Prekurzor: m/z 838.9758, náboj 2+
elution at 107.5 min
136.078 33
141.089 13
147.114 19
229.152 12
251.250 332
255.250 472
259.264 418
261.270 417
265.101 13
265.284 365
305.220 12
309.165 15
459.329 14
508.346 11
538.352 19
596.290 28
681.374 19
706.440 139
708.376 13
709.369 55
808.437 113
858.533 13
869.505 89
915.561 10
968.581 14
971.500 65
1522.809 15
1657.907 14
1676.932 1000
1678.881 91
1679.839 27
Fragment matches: 538.352: y2 +SK[TMTpro], 706.440: y4 +PA, 869.505: y5 +Y, 968.581: y6 +V, 596.290: b2 +[TMTpro]-MC[Carbamidomethyl], 709.369: b3 +L, 808.437: b4 +V, 971.500: b5 +Y, 681.374: a3, 1676.932: precursor, 136.078: imm. Y
Putative peptide: [TMTpro]-MC[Carbamidomethyl]LVYPASK[TMTpro]
Probability: 0.90
Mods: a TMTpro tag on the N-terminus, carbamidomethylation on C2 and a TMTpro tag on K9 | Matched intensity: 41% | Cleavages seen: 5 of 8 | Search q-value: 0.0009 | Precursor neutral mass: 1675.937 Da | Order not shown by the fragments: M1-C2, P6-A7, S8-K9

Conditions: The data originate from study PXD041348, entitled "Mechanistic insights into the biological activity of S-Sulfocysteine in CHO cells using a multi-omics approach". The biological source of the sample is Cricetulus griseus. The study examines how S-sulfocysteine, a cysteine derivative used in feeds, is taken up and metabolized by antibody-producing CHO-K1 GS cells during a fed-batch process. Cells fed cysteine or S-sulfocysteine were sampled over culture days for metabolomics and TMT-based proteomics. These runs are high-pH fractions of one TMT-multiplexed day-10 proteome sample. Peptides were generated by digestion with trypsin. These spectra were measured on timsTOF Pro.